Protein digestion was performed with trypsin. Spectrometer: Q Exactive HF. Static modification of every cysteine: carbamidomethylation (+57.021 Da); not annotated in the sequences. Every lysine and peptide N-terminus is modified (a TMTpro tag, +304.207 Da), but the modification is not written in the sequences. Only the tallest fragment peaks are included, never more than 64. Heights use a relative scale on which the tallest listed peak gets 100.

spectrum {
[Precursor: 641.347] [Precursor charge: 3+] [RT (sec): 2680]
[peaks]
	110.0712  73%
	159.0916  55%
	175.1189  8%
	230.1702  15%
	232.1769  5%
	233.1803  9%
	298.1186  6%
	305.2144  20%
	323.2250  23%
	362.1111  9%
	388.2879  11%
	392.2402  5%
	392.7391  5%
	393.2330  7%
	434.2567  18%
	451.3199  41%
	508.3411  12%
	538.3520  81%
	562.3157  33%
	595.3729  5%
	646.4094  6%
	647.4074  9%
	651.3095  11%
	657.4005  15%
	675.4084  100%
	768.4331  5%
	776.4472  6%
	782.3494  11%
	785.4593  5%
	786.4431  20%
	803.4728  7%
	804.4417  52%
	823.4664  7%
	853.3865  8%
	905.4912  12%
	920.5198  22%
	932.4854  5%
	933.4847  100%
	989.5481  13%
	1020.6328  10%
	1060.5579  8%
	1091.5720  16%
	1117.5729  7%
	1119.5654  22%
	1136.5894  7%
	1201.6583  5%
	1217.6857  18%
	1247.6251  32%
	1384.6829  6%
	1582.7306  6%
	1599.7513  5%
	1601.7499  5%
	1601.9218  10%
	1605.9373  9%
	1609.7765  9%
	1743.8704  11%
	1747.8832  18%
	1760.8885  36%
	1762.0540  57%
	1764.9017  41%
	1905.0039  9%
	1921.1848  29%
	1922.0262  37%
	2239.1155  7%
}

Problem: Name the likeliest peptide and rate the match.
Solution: EQLEEWQHSK
Reliability: 99%

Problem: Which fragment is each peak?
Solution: imm. H = 110.0712 | imm. W = 159.0916 | intact tag = 305.2144 | y4-H2O++ = 393.2330 | b1 = 434.2567 | y1 = 451.3199 | y2 = 538.3520 | b2 = 562.3157 | a3 = 647.4074 | y3-H2O = 657.4005 | a4 = 776.4472 | y4-H2O = 785.4593 | y4 = 803.4728 | b4 = 804.4417 | a5 = 905.4912 | b5 = 933.4847 | y5 = 989.5481 | a6 = 1091.5720 | b6 = 1119.5654 | b7 = 1247.6251 | b8 = 1384.6829 | p = 1922.0262

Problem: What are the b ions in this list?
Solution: b1, b2, b4, b5, b6, b7 and b8.